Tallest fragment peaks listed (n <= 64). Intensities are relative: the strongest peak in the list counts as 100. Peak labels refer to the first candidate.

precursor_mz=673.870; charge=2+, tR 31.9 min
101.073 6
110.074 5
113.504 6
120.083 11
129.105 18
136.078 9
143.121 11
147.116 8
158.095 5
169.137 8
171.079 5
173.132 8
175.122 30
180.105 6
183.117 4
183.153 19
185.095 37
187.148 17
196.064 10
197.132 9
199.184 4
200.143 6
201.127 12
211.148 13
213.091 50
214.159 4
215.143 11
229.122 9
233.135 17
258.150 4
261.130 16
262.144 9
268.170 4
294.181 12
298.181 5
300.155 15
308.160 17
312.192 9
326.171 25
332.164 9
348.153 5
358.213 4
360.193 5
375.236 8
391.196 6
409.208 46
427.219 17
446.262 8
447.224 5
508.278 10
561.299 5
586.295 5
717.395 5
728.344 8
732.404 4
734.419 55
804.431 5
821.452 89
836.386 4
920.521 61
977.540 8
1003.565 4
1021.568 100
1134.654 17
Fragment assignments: 375.24 is y3+ +TVR, 734.42 is y6+ +PYV, 821.45 is y7+ +S, 920.52 is y8+ +V, 1021.57 is y9+ +T, 1134.65 is y10+ +I, 326.17 is b3+ +DPI, 427.22 is b4+ +T, 717.40 is y6-NH3+, 804.43 is y7-NH3+, 1003.57 is y9-H2O+, 308.16 is b3-H2O+, 409.21 is b4-H2O+, 508.28 is b5-H2O+, 294.18 is int PIT-H2O, 312.19 is int PIT, 348.15 is int SPY, 360.19 is int PYV, 447.22 is int VSPY, 136.08 is Imm-Y
Leading candidate: DPITVSPYVTVR
P(correct): 99%
Mods: none; Chemical formula: C61H99N15O19; Intensity explained: 52%; Cleavages seen: 6 of 11; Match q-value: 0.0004; Residues the ladder does not order: D1-P2, P7-V9, T10-R12

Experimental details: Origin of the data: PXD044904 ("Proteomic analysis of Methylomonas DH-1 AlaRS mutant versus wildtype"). Species: Methylomonas sp. Sample conditions: strain: DH-1; material: cells; medium: nitrate mineral salts medium with 20% methane. Enzymatic digestion was performed using trypsin. How were the spectra acquired? On Q Exactive Plus, using HCD.